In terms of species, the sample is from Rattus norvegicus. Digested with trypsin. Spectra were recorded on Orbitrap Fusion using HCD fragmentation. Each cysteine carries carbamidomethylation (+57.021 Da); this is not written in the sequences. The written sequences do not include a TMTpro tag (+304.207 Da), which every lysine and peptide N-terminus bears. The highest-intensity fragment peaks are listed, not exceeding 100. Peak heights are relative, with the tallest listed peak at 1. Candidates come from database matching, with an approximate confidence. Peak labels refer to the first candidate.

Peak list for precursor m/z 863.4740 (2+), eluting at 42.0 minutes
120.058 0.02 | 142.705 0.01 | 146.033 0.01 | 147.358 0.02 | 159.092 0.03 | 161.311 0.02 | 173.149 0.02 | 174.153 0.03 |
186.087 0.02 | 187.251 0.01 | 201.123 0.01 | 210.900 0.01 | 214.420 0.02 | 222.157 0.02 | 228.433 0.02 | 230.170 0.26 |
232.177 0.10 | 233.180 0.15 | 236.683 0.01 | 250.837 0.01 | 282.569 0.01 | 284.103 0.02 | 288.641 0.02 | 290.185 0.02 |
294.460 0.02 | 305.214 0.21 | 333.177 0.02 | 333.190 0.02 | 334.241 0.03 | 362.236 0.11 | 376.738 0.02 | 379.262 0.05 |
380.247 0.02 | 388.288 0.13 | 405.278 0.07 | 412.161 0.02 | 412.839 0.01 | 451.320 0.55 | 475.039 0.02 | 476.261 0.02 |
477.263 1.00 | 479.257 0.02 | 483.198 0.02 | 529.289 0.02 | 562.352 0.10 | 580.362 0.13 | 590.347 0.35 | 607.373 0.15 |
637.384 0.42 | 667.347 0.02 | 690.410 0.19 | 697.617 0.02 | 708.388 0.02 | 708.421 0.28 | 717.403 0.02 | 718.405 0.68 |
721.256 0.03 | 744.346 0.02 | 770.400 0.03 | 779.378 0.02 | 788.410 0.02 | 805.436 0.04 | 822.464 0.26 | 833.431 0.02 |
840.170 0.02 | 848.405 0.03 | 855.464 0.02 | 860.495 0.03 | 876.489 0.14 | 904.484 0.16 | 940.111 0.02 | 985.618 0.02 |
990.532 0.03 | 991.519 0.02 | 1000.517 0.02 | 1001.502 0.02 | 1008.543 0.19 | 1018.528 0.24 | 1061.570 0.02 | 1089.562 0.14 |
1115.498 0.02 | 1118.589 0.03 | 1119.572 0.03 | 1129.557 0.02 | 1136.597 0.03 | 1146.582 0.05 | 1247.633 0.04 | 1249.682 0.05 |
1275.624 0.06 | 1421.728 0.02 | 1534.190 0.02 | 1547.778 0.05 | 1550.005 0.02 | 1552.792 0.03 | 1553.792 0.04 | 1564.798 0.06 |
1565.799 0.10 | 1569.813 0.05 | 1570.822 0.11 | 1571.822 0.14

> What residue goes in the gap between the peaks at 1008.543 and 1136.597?
It works out to 128.054, which fits glutamine (Q) (residue mass 128.059).

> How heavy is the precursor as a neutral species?
By the relation M = (m/z − 1.00728) × 2, M is 1724.933 Da.

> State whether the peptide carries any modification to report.
No reportable modification.

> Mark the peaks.
b2+ (477.26) | b4+ (718.41) | y1+ (451.32) | y3+ (637.38) | b3+ (590.35) | y4+ (708.42) | y5+ (822.46) | b6+ (1018.53) | cleaved tag (305.21) | y4-H2O+ (690.41) | y6+ (1008.54) | b5+ (904.48) | a5+ (876.49) | b7+ (1089.56) | y2+ (580.36) | b1+ (362.24) | a3+ (562.35) | b9+ (1275.62) | y8+ (1249.68) | b8+ (1146.58) | y5-NH3+ (805.44) | a9+ (1247.63) | W immonium (159.09) | y7+ (1136.60) | y7-H2O+ (1118.59) | y7-NH3+ (1119.57) | a1+ (334.24) | y6-H2O+ (990.53) | y6-NH3+ (991.52) | b6-NH3+ (1001.50) | b8-NH3+ (1129.56) | a7+ (1061.57) | b6-H2O+ (1000.52) | NA internal (186.09)

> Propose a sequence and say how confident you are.
GDLQWNAGEK (near certain, 99%)